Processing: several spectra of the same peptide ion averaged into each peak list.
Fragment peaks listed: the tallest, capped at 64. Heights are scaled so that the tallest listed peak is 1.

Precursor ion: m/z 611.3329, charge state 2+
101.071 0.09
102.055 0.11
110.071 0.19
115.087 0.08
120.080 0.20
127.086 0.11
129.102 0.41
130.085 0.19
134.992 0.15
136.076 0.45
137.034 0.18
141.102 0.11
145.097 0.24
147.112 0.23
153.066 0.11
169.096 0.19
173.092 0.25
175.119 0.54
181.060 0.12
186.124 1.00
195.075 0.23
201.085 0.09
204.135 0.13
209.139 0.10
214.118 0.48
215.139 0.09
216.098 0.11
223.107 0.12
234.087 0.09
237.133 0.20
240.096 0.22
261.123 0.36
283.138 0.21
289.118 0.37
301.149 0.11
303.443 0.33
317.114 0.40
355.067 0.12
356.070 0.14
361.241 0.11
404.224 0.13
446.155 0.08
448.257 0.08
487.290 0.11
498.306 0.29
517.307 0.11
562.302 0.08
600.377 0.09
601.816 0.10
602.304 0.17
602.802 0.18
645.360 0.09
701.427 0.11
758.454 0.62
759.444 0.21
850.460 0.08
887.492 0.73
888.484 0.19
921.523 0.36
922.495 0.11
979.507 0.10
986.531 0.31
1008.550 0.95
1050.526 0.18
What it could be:
  NVSYGTIVNVR, almost certain
Intensity explained: 37%; Organism: Escherichia coli
Peak assignments: {"136.076": "imm. Y", "175.119": "y1", "186.124": "a2", "214.118": "b2", "283.138": "b3-H2O", "301.149": "b3", "487.290": "y4", "600.377": "y5", "602.802": "precursor-NH3++", "701.427": "y6", "758.454": "y7", "759.444": "y7 isotope", "921.523": "y8", "1008.550": "y9"}

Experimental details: The sample comes from Escherichia coli. Ions fragmented via HCD.